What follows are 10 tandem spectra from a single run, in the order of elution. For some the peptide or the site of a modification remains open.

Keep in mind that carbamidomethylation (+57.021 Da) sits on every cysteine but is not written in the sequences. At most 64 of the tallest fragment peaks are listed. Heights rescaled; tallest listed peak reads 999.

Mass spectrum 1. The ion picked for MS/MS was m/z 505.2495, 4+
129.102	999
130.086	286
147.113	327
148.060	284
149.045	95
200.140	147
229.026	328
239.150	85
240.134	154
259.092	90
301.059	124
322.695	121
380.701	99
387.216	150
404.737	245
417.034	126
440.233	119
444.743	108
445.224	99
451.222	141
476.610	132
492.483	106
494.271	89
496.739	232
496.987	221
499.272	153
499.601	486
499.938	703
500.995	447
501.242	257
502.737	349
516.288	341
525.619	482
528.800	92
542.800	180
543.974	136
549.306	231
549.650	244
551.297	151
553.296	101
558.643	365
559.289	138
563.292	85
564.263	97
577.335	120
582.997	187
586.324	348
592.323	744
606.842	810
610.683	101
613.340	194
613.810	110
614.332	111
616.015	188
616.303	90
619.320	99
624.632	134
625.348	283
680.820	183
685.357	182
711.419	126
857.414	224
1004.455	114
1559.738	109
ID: KQKGSEENLDEAREQKE, probability 0.90
Mass error: -1.2 ppm | Taxon: Homo sapiens | Measured neutral mass: 2016.969 Da
Peak annotations: y1 +E at 148.060; y6(2+) at 380.701; y7(2+) +E at 445.224; y8 +D at 1004.455; y8(2+) at 502.737; y10(2+) +NL at 616.303; y11(2+) +E at 680.820; b8(2+) at 451.222; b2-18 at 239.150; b2-17 at 240.134; parent-17(4+) at 500.995; parent-17(4+) isotope at 501.242

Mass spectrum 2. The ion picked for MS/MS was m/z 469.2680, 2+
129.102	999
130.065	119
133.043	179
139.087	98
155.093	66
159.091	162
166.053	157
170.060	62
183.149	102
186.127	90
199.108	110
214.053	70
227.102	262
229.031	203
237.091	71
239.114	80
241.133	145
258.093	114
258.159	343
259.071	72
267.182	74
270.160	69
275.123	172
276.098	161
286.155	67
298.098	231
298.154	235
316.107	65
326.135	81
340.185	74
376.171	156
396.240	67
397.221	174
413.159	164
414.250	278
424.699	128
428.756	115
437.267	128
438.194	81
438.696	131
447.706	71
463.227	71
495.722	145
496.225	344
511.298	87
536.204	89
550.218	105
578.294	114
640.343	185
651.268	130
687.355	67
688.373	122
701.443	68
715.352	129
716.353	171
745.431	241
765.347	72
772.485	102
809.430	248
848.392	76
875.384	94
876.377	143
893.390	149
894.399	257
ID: KGFRLVAM(ox), probability 0.90
Mass error: -0.1 ppm | Measured neutral mass: 936.521 Da
Peak annotations: y1 +M(ox) at 166.053; y2 +A at 237.091; y7 at 809.430; b2 +KG at 186.127; b6 at 701.443; b7 +A at 772.485; y7-64 at 745.431; parent-64(2+) at 437.267
Likely interfering peptide: KWVPEITHHCP, 3+, precursor 468.57. Ions: y3 at 413.159; b3 at 414.250; y4 at 550.218; b5 at 640.343; y5 at 651.268; y7 at 893.390

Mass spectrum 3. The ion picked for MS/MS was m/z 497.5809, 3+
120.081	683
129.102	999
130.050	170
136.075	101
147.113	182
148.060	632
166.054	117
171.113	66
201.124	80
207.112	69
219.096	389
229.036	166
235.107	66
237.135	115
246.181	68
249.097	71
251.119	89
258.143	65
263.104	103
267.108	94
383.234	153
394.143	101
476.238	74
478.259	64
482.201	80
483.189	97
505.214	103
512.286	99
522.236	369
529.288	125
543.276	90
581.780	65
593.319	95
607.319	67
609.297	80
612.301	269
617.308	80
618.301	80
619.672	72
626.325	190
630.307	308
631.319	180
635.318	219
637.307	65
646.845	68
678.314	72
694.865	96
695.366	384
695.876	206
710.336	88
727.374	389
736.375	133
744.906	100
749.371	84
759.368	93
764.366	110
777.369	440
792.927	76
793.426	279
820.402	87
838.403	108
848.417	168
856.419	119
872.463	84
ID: KMFDLETNEHVK, probability 0.99
Mass error: -1.8 ppm | Taxon: Homo sapiens | Measured neutral mass: 1489.721 Da
Peak annotations: y1 +K at 147.113; y2 +V at 246.181; y3 +H at 383.234; y4 +E at 512.286; y5 +N at 626.325; y6 +T at 727.374; y7 +E at 856.419; b4 at 522.236; b5 +L at 635.318; b6 +E at 764.366; y1-18 at 129.102; y5-17 at 609.297; y6-17 at 710.336; y7-18 at 838.403; b4-17 at 505.214; b5-18 at 617.308; b5-17 at 618.301; a6 at 736.375; int MFD at 394.143; int TNEH at 482.201; immonium F at 120.081

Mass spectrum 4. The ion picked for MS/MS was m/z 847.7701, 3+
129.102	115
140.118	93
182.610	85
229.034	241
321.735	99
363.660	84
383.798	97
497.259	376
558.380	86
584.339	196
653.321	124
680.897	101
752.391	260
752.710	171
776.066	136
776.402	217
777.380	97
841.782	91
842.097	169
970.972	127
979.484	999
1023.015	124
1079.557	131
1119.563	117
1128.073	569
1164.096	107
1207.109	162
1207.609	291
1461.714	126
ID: KSAPSIPKENFSCLTRLDHNRA, probability 0.60; or anything else, probability 0.40
Measured neutral mass: 2540.288 Da
Peak annotations: y4 at 497.259; y16(2+) at 979.484; y18(2+) +SI at 1079.557; y19(2+) +P at 1128.073; y20(3+) +A at 776.066; y21(2+) +S at 1207.109; b6 at 584.339; b18(2+) at 1023.015; y16-17(2+) at 970.972; y19-17(2+) at 1119.563; parent-18(3+) at 841.782; parent-17(3+) at 842.097; y20(3+) isotope at 776.402; y21(2+) isotope at 1207.609

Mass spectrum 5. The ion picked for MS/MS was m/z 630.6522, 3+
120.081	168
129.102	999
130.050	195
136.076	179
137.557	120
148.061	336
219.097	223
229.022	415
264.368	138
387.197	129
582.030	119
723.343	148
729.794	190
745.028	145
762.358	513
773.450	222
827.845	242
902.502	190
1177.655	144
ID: KTSAGTTDPEEATRLLAE, probability 0.90
Mass error: -1.6 ppm | Taxon: Homo sapiens | Measured neutral mass: 1888.935 Da
Peak annotations: y1 +E at 148.061; y2 +A at 219.097; y7 at 773.450; y8 +E at 902.502; b8 at 762.358; b14(2+) at 723.343; y1-18 at 130.050

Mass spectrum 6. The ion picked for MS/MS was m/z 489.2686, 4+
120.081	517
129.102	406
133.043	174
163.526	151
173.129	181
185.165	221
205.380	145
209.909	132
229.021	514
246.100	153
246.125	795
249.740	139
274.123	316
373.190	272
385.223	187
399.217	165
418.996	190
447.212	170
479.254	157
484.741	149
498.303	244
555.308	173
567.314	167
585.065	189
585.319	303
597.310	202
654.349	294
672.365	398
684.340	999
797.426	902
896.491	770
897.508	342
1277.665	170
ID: KAGAGLSSLCLVLSTRPHS, probability 0.90
Mass error: -0.7 ppm | Taxon: Homo sapiens | Measured neutral mass: 1953.045 Da
Peak annotations: y5 at 597.310; y6 +S at 684.340; y7 +L at 797.426; y7(2+) at 399.217; y8 +V at 896.491; b5 at 385.223; b6 +L at 498.303; b8 +SS at 672.365; b3-18(2+) at 120.081; b8-18 at 654.349; int LC-28 at 246.125; int LC at 274.123; int CLV at 373.190; immonium C(cam) at 133.043

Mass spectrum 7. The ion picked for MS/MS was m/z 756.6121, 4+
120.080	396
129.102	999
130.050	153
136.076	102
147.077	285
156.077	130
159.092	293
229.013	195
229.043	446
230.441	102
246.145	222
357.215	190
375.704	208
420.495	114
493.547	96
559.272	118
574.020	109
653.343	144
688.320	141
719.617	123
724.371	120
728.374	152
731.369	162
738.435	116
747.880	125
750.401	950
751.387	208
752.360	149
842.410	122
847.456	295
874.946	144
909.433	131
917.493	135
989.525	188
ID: KLDPYDSSEDDKEYVGFATLPNQVHR, probability 0.60; or anything else, probability 0.40
Measured neutral mass: 3022.419 Da
Peak annotations: y5 at 653.343; y6 +P at 750.401; y6(2+) at 375.704; y13(2+) at 751.387; b3 +KLD at 357.215; parent-17(4+) at 752.360; immonium F at 120.080; immonium Y at 136.076

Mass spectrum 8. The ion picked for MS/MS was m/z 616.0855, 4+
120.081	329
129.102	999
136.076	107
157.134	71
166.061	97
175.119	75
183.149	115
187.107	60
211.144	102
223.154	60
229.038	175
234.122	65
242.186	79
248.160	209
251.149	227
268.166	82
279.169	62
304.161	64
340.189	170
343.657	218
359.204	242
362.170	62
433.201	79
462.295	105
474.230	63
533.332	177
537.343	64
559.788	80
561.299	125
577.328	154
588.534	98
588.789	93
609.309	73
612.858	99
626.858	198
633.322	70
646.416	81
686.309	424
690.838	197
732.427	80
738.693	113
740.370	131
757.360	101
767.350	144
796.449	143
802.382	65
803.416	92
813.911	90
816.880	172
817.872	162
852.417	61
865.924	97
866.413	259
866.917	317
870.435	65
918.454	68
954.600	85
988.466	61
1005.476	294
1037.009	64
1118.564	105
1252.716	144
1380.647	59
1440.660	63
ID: KPRISWLTNGVPIEIAPDDPSR, probability 0.90
Mass error: +0.2 ppm | Taxon: Homo sapiens | Measured neutral mass: 2460.313 Da
Peak annotations: y1 +R at 175.119; y3 +PS at 359.204; y4 +D at 474.230; y6 +PD at 686.309; y6(2+) at 343.657; y8 +IA at 870.435; y14(2+) at 740.370; b10(2+) at 577.328; b11 +V at 1252.716; b11(2+) at 626.858; b14(2+) +PIE at 796.449; y8-18 at 852.417; int PIE at 340.189

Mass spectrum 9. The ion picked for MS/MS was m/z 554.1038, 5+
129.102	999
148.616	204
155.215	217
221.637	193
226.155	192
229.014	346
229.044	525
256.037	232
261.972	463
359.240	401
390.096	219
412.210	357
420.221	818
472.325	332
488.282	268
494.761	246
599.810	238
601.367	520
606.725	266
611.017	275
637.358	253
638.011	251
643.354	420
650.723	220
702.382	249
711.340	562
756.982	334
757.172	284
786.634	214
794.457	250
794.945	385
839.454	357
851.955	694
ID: KPRVNEDPKDALLREFQEEIARL, probability 0.90
Mass error: +0.1 ppm | Taxon: Homo sapiens | Measured neutral mass: 2765.483 Da
Peak annotations: y3 +ARL at 359.240; y4 +I at 472.325; y5 +E at 601.367; y11(2+) at 702.382; y13(2+) +AL at 794.457; y14(2+) +D at 851.955; y15(3+) +K at 611.017; y16(3+) +P at 643.354; b2 +KP at 226.155; b7(2+) at 420.221; y8-17(2+) at 494.761; int PRVNED at 711.340

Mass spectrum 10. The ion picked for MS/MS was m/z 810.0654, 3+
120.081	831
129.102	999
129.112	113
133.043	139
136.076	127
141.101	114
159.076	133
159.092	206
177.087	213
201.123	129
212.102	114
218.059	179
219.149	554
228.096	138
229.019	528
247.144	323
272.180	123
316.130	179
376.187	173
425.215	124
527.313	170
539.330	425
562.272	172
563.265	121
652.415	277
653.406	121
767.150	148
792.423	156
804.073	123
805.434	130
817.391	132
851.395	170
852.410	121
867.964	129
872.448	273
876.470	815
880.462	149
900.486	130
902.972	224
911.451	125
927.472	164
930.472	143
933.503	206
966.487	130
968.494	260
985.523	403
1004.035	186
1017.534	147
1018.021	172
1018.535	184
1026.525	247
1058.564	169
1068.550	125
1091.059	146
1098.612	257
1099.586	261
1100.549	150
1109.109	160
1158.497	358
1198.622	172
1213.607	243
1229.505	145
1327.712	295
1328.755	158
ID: KALDVGSGSGILTACFARMVGCTG, probability 0.90
Mass error: +1.4 ppm | Taxon: Homo sapiens | Measured neutral mass: 2427.174 Da
Peak annotations: y2 +TG at 177.087; y8 at 851.395; y10 +CF at 1158.497; y11 +A at 1229.505; b5 at 527.313; b10 at 872.448; b11 +I at 985.523; b12 +L at 1098.612; b18(2+) at 902.972; b19(2+) +M at 968.494; b20(2+) +V at 1018.021; y2-18 at 159.076; parent-18(3+) at 804.073; immonium F at 120.081; immonium R at 129.112; immonium C(cam) at 133.043

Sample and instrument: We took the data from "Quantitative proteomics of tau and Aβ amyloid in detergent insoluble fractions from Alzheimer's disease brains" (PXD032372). Species sampled: Homo sapiens. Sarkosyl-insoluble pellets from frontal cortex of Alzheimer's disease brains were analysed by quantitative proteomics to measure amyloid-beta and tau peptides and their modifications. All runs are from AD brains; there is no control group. Sample conditions: material: frontal cortex; clinical group: Alzheimer's disease. The enzyme used for digestion was Lys-N. Acquisition details: instrument Orbitrap Eclipse, fragmentation HCD.